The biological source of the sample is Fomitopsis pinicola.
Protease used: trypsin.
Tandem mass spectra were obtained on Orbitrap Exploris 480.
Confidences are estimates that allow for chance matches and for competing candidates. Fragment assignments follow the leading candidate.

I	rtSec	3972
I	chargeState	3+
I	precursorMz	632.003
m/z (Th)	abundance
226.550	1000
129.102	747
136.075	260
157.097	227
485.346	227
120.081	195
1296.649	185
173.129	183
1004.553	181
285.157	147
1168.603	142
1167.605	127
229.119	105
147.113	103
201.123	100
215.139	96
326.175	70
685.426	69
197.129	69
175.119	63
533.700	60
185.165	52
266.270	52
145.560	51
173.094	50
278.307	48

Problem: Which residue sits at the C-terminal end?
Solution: Lysine, symbol K.

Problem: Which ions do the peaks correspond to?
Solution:
ion	m/z
imm. F	120.081
a2	129.102
imm. Y	136.075
y1	147.113
b2	157.097
internal-TV-CO	173.129
internal-LT-H2O	197.129
internal-TV	201.123
internal-LT	215.139
internal-VE	229.119
b3	285.157
y4	485.346
y6	685.426
y9	1004.553
y10	1167.605
y10 M+1	1168.603
y11	1296.649

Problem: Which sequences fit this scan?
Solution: GVQLTVEYGDFAEPLKK (confidence 0.99)

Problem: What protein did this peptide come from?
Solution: Dipeptidyl peptidase 3 (FOMPIDRAFT_1021141, S8ELQ5, Fomitopsis schrenkii), residues 234 to 250.

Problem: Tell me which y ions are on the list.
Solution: y1, y4, y6, y9, y10 and y11.

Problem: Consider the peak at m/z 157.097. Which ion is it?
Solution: m/z 157.097 is due to b2, that is, the first 2 residues (GV), charge 1+.

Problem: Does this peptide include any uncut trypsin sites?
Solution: 1 (after K16).